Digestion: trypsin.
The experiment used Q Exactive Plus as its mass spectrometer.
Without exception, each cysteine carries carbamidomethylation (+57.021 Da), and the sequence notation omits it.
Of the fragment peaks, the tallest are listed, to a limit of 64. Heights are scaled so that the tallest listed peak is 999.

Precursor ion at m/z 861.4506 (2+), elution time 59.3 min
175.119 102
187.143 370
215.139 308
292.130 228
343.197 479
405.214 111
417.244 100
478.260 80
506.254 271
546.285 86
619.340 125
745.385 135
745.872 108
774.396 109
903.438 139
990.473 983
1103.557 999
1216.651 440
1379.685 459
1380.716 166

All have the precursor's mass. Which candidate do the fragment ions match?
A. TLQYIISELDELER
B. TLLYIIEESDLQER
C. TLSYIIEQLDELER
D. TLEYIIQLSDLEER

TLQYIISELDELER, labeled A.

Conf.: secure
Fragment matches:
* 175.119 = y1
* 187.143 = a2
* 215.139 = b2
* 292.130 = internal QY
* 343.197 = b3
* 405.214 = internal LQY
* 417.244 = y3
* 506.254 = b4
* 546.285 = y4
* 619.340 = b5
* 745.385 = y12-H2O²⁺
* 745.872 = y12-NH3²⁺
* 774.396 = y6
* 903.438 = y7
* 990.473 = y8
* 1103.557 = y9
* 1216.651 = y10
* 1379.685 = y11